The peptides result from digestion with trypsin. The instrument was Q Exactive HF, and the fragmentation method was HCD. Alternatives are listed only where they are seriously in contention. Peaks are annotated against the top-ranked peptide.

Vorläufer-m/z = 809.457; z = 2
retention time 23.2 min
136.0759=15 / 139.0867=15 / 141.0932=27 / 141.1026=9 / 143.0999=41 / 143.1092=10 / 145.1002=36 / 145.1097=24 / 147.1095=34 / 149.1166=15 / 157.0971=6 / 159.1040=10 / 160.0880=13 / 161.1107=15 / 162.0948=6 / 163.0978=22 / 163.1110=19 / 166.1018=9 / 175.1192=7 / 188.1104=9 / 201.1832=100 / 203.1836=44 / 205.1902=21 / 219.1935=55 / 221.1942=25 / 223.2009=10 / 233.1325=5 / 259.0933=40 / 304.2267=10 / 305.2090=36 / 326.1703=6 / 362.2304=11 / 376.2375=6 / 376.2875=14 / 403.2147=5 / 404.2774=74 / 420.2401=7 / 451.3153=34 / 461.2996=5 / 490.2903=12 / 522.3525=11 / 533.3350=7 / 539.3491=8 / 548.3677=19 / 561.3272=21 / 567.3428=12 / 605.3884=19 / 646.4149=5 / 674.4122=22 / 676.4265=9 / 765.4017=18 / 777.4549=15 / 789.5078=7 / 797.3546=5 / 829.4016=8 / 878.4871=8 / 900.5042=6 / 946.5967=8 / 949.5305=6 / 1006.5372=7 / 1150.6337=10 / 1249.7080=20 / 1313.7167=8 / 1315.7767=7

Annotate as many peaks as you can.
136.0759 -> imm. Y, 305.2090 -> cleaved tag, 376.2875 -> a1, 404.2774 -> b1, 451.3153 -> y1, 539.3491 -> a2, 548.3677 -> y2, 567.3428 -> b2, 605.3884 -> y3, 676.4265 -> y4, 765.4017 -> b4-CH4SO, 777.4549 -> precursor-CH4SO(2+), 789.5078 -> y5, 829.4016 -> b4, 878.4871 -> b5-CH4SO, 1150.6337 -> y8-CH4SO

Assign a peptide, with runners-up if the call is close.
[iTRAQ8plex]-VYM[Oxidation]DLAGPK[iTRAQ8plex]
Match confidence: almost certain

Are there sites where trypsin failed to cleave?
No, none.

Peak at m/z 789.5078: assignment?
The annotation at m/z 789.5078 is y5, which stands for the last 5 residues (LAGPK), charge 1+.

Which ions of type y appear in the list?
y1, y2, y3, y4 and y5.

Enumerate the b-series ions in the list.
b1, b2 and b4.